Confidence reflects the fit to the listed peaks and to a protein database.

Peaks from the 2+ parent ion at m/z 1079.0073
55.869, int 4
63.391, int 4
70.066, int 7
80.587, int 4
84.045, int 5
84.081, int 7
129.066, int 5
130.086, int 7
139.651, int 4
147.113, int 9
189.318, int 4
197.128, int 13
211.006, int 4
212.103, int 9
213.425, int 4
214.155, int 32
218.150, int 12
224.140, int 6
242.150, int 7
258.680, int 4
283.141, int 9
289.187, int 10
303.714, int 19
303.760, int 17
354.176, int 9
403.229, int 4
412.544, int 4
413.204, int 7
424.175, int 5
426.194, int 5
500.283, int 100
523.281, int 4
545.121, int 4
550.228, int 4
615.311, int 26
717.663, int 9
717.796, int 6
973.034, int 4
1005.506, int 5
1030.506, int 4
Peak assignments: 500.283 y5, 214.155 a2, 615.311 y6, 218.150 y2, 289.187 y3, 283.141 int PNA, 147.113 y1, 354.176 int PNAA, 212.103 int PN, 84.081 imm. K-NH3, 130.086 y1-NH3, 242.150 b2, 413.204 int PTVD, 70.066 imm. P, 224.140 b2-H2O, 426.194 b4-H2O, 84.045 imm. Q-NH3, 403.229 y4
Matches: {"QISDDNNQQTTPTVDPNAAK": "90%"}
Modifications: none
Calculated monoisotopic mass: 2155.9982 Da
Matched intensity: 67%
Bond coverage: 7 of 19
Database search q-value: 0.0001
Source protein: Arabinogalactan endo-beta-1,4-galactanase (R53137_KAKDMLNK_00482, A0ABN9YN89)
Stretches of unproven order: Q1-I2, S3-V14

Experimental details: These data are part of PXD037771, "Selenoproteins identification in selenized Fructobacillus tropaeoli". Organism: Fructobacillus tropaeoli. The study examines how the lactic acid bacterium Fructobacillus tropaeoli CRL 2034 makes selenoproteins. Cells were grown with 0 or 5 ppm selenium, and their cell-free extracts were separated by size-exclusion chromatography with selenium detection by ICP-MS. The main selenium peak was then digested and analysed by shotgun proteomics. The sample: strain: CRL 2034; material: cell-free extract; medium: MRSf; time: 24 h growth; extract: size-exclusion chromatography selenium peak fraction, trypsin digest. Proteins were proteolysed with trypsin. Note that the data were acquired on Q Exactive HF with HCD fragmentation.